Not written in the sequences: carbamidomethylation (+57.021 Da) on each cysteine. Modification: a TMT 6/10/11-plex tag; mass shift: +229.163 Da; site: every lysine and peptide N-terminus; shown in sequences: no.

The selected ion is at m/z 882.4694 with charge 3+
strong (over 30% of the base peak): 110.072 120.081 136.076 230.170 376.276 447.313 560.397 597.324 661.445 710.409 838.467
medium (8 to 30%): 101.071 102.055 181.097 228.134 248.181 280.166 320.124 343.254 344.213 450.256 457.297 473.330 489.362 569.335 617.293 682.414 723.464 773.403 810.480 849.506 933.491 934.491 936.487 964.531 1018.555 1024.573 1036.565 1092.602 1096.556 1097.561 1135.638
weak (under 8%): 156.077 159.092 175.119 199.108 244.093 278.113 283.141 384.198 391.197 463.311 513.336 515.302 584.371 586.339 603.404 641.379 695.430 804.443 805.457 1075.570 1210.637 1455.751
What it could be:
#1 GYFIQPTVFGDVQDGMTIAK | 90%
Chemical formula: C116[13C]8H191N25[15N]2O34S; Error: -4.3 ppm; Cleavages seen: 13 of 19; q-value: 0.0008
Explained peaks: 101.071 [Q immonium] | 120.081 [F immonium] | 136.076 [Y immonium] | 181.097 [int(PT-18)] | 199.108 [int(PT)] | 228.134 [int(VQ)] | 230.170 [intact tag] | 244.093 [int(QD)] | 320.124 [int(FGD)] | 376.276 [y1] | 447.313 [y2] | 450.256 [b2] | 560.397 [y3] | 569.335 [a3] | 597.324 [b3] | 617.293 [int(PTVFGD)] | 661.445 [y4] | 682.414 [a4] | 710.409 [b4] | 838.467 [b5] | 849.506 [y6] | 964.531 [y7] | 1018.555 [b7-18] | 1036.565 [b7] | 1075.570 [y8-17] | 1092.602 [y8] | 1135.638 [b8]

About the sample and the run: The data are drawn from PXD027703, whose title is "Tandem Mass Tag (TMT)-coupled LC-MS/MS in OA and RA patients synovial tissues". This sample is of Homo sapiens origin. Recorded for this sample: run type: fraction series; material: synovial tissue; mixed groups: rheumatoid arthritis pools and osteoarthritis pools; extract: high pH reversed-phase peptide fraction. The enzyme used for digestion was trypsin. The fragmentation method was HCD, and the measurements were made on Q Exactive.